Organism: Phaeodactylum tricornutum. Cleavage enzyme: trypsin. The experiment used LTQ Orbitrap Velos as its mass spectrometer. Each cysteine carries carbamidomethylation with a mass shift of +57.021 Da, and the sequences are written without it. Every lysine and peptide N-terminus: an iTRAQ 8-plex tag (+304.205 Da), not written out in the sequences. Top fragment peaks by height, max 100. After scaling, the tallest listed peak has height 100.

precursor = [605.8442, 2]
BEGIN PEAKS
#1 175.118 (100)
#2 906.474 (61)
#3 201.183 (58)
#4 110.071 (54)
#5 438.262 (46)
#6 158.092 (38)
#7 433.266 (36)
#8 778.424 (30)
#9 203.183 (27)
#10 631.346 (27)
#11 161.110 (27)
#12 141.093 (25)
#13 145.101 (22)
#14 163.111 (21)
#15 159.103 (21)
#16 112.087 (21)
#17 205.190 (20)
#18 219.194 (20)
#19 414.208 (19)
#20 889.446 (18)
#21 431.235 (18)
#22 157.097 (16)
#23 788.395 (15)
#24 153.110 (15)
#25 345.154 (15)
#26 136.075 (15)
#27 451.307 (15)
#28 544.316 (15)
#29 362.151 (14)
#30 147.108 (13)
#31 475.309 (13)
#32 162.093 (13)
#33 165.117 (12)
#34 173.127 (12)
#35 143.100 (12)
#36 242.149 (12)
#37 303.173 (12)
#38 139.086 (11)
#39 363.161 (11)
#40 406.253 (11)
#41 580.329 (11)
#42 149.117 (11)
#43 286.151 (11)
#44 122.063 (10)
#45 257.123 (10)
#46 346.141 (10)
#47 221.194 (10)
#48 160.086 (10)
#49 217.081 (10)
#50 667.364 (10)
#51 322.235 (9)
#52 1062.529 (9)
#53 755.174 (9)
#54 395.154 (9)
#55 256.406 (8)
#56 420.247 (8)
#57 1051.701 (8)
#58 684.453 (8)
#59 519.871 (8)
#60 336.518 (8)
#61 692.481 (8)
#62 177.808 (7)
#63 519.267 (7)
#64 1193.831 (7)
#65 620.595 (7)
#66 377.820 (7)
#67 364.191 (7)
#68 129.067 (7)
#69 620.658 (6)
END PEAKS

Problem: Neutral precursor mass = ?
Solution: The value is 1209.674 Da, the product of (m/z − 1.00728) and 2.

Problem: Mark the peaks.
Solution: 112.087 = imm. R-17, 158.092 = y1-17, 175.118 = y1, 257.123 = int. QGA, 286.151 = y3-17, 303.173 = y3, 414.208 = y4-17, 431.235 = y4, 433.266 = b1, 544.316 = y5, 580.329 = b2, 631.346 = y6, 667.364 = b3, 778.424 = y7

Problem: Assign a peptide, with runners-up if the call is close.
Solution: QFSLQGAR
Assignment confidence: confident

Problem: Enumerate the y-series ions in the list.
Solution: y1, y3, y4, y5, y6 and y7.

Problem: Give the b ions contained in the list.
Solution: b1, b2 and b3.

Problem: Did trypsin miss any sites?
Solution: Zero.

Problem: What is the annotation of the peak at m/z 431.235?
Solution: The ion y4 gives the peak at m/z 431.235; it corresponds to the last 4 residues (QGAR), charge 1+.